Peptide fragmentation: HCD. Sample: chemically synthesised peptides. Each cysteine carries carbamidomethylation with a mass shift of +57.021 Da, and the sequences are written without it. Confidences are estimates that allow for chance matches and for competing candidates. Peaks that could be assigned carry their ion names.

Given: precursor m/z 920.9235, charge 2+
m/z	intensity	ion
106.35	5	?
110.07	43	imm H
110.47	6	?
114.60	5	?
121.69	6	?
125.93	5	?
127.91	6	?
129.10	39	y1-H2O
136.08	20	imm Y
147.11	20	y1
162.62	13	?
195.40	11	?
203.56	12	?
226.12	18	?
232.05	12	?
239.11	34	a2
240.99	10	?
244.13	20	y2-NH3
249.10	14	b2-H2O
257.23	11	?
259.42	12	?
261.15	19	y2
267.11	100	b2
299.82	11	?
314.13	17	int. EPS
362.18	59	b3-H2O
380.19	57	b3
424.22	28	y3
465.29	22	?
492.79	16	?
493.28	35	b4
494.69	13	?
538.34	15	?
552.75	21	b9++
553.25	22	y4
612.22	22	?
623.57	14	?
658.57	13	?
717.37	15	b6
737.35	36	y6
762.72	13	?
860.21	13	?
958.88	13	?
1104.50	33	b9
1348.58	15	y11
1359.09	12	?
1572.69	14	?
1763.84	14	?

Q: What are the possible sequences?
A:
1. HEIIHSEEEPSEYNK	99%

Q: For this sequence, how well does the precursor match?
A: Theoretical m/z 920.9210; mass error +2.7 ppm.

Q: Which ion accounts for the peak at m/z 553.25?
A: The ion observed at m/z 553.25 is y4. It represents the last 4 residues (EYNK), charge 1+.